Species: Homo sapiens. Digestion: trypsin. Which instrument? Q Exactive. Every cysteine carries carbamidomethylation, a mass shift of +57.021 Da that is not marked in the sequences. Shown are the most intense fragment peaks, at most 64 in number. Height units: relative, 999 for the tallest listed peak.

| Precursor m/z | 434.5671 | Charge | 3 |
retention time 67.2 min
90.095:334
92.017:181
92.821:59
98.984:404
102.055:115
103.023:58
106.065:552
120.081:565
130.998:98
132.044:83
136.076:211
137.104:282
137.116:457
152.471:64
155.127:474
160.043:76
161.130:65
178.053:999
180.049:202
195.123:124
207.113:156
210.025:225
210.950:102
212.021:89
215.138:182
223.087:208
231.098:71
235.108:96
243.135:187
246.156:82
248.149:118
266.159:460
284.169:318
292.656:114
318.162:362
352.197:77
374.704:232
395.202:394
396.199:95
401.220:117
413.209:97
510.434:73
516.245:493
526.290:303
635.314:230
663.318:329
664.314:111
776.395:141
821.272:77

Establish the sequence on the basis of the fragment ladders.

The neutral mass of the precursor (m/z 434.5671, 3+) is 1300.679 Da.

y ions read from the C-terminal end; the starting point is water plus a proton (19.018):
y1 155.127: +136.109 = K(+8.01)
y2 284.169: +129.042 = E
y3 413.209: +129.040 = E
y4 526.290: +113.081 = L/I
From the final y ion to the full peptide (MH+): 775.40 = an open gap

The b series is read from the N-terminus and starts from a proton (1.007):
b2 235.108: +234.101 = a mass that would fit A + Y, or F + S, or H + P
b3 401.220: +166.112 = R(+10.01)
b4 516.245: +115.025 = D
b5 663.318: +147.073 = F
b6 776.395: +113.077 = L/I

Sequence with mass gaps: {234.101}R[Label:13C(6)15N(4)]DFLLEEK[Label:13C(6)15N(2)]. Read L as L or I.

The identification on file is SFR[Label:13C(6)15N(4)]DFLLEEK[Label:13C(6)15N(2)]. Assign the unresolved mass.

- SF: calculated 234.100, observed 234.101
Total: 1300.678 Da calculated, 1300.679 Da from the precursor.

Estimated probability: 0.99
Fragment ions: 102.055 immonium E, 120.081 immonium F, 137.116 y1-18, 155.127 y1, 207.113 y3^2, 235.108 b2, 266.159 y2-18, 284.169 y2, 395.202 y3-18, 401.220 b3, 413.209 y3, 516.245 b4, 526.290 y4, 635.314 a5, 663.318 b5, 776.395 b6